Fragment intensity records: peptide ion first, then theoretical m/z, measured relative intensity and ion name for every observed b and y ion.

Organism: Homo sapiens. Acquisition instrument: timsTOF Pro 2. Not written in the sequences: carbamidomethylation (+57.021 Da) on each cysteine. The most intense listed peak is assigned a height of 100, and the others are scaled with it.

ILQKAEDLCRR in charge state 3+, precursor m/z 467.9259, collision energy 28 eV
m=227.175;h=12 "b2"
m=302.671;h=12 "y4^2"
m=360.185;h=44 "y5^2"
m=456.263;h=14 "b8^2"
m=460.224;h=53 "y7^2"
m=491.251;h=41 "y3"
m=524.272;h=71 "y8^2"
m=554.366;h=68 "b5"
m=588.301;h=51 "y9^2"
m=604.335;h=31 "y4"
m=644.843;h=100 "y10^2"
m=719.362;h=11 "y5"

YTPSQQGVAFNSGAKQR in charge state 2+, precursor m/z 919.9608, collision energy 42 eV
m=559.331;h=31 "y5"
m=646.363;h=28 "y6"
m=760.406;h=100 "y7"
m=978.512;h=58 "y9"
m=1134.601;h=31 "y11"
m=1280.591;h=86 "b12"
m=1574.803;h=31 "y15"

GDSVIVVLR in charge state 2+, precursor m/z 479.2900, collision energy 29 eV
m=260.088;h=39 "b3"
m=288.203;h=25 "y2"
m=359.156;h=9 "b4"
m=387.271;h=25 "y3"
m=486.340;h=94 "y4"
m=599.424;h=100 "y5"
m=698.492;h=57 "y6"
m=785.524;h=35 "y7"

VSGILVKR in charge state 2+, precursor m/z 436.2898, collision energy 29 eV
m=244.129;h=16 "b3"
m=303.214;h=23 "y2"
m=402.282;h=54 "y3"
m=515.366;h=100 "y4"
m=628.450;h=19 "y5"
m=685.472;h=33 "y6"
m=697.461;h=12 "b7"
m=772.504;h=50 "y7"

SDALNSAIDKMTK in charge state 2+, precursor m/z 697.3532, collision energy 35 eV
m=274.103;h=64 "b3"
m=379.201;h=20 "y3"
m=501.230;h=88 "b5"
m=507.296;h=66 "y4"
m=588.262;h=43 "b6"
m=622.323;h=100 "y5"
m=735.407;h=75 "y6"
m=806.444;h=21 "y7"
m=893.476;h=57 "y8"
m=1007.519;h=61 "y9"
m=1015.505;h=36 "b10"
m=1120.603;h=39 "y10"
m=1191.640;h=68 "y11"
m=1247.594;h=50 "b12"

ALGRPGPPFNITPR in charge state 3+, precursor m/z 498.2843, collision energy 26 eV
m=272.172;h=34 "y2"
m=325.193;h=31 "b7^2"
m=373.219;h=24 "y3"
m=373.719;h=64 "b8^2"
m=374.211;h=100 "y6^2"
m=398.251;h=48 "b4"
m=422.737;h=29 "y7^2"
m=447.253;h=63 "b9^2"
m=471.264;h=49 "y8^2"
m=486.303;h=56 "y4"
m=499.775;h=12 "y9^2"
m=504.275;h=38 "b10^2"
m=548.301;h=12 "y10^2"
m=552.325;h=72 "b6"
m=600.346;h=65 "y5"
m=649.378;h=12 "b7"
m=654.862;h=76 "y12^2"
m=711.404;h=94 "y13^2"
m=747.415;h=64 "y6"
m=844.468;h=31 "y7"
m=1007.542;h=12 "b10"
m=1095.595;h=15 "y10"

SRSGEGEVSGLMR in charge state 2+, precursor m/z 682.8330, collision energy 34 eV
m=306.159;h=100 "y2"
m=476.265;h=21 "y4"
m=517.237;h=77 "b5"
m=563.297;h=72 "y5"
m=662.365;h=60 "y6"
m=791.408;h=43 "y7"
m=1059.506;h=72 "b11"
m=1121.526;h=60 "y11"
m=1190.547;h=19 "b12"

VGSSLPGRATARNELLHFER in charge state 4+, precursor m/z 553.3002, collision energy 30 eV
m=451.230;h=100 "y3"
m=529.275;h=100 "y8^2"
m=588.289;h=90 "y4"
m=806.937;h=79 "y13^2"
m=811.952;h=98 "b16^2"
m=814.457;h=44 "y6"

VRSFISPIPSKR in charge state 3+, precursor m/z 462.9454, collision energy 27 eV
m=343.209;h=35 "b3"
m=390.246;h=72 "y3"
m=394.227;h=75 "b7^2"
m=487.299;h=100 "y4"
m=490.277;h=54 "b4"
m=603.361;h=34 "b5"
m=690.393;h=49 "b6"
m=697.436;h=40 "y6"

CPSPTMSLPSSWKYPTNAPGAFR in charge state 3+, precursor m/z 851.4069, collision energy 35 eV
m=322.187;h=90 "y2"
m=345.123;h=86 "b3"
m=465.743;h=41 "y9^2"
m=547.275;h=33 "y10^2"
m=547.299;h=19 "y5"
m=611.322;h=38 "y11^2"
m=618.336;h=60 "y6"
m=674.264;h=36 "b6"
m=732.379;h=16 "y7"
m=811.871;h=92 "b14^2"
m=874.380;h=62 "b8"
m=930.479;h=98 "y9"
m=1056.023;h=21 "y19^2"
m=1104.549;h=100 "y20^2"
m=1148.065;h=81 "y21^2"
m=1331.576;h=16 "b12"

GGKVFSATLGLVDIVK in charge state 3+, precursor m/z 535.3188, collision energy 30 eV
m=246.181;h=14 "y2"
m=342.214;h=36 "b4"
m=359.265;h=87 "y3"
m=474.292;h=69 "y4"
m=489.282;h=100 "b5"
m=573.361;h=50 "y5"
m=576.314;h=33 "b6"
m=631.871;h=14 "y12^2"
m=686.445;h=53 "y6"
m=743.466;h=47 "y7"
m=748.399;h=20 "b8"
m=918.504;h=17 "b10"
m=957.598;h=61 "y9"

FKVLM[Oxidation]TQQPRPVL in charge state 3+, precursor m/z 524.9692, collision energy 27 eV
m=276.171;h=33 "b2"
m=318.183;h=8 "b5^2"
m=328.223;h=30 "y3"
m=368.707;h=27 "b6^2"
m=375.239;h=11 "b3"
m=484.324;h=21 "y4"
m=488.323;h=22 "b4"
m=581.377;h=100 "y5"
m=635.359;h=24 "b5"
m=709.436;h=18 "y6"
m=721.403;h=42 "b12^2"
m=736.406;h=18 "b6"
m=864.465;h=10 "b7"